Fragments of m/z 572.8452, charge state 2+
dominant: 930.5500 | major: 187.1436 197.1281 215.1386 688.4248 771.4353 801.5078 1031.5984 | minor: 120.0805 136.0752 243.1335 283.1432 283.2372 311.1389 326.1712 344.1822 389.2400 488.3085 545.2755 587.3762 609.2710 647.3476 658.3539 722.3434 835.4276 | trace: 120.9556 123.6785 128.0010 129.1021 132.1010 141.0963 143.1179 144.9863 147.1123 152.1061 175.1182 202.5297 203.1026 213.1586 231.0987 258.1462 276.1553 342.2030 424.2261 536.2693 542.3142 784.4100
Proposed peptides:
1. LTELTVVLEK 0.99
PTMs: none
Mass error: +0.7 ppm
Intensity explained: 67%
Cleavages seen: 9 of 9
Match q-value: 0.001
Observed mass: 1143.676 Da
Order not shown by the fragments: none
Fragment matches:
147.1123: y1
276.1553: y2
389.2400: y3
488.3085: y4
587.3762: y5
688.4248: y6
801.5078: y7
930.5500: y8
1031.5984: y9
215.1386: b2
344.1822: b3
129.1021: y1-H2O
258.1462: y2-H2O
197.1281: b2-H2O
326.1712: b3-H2O
187.1436: a2
203.1026: int. TE-CO
213.1586: int. VL
231.0987: int. TE
243.1335: int. EL
342.2030: int. VLE

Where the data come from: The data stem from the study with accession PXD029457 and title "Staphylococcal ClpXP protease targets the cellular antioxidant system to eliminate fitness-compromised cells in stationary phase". Taxonomy: Staphylococcus aureus. The proteins were cleaved with trypsin. The spectra were recorded on Orbitrap Fusion Lumos.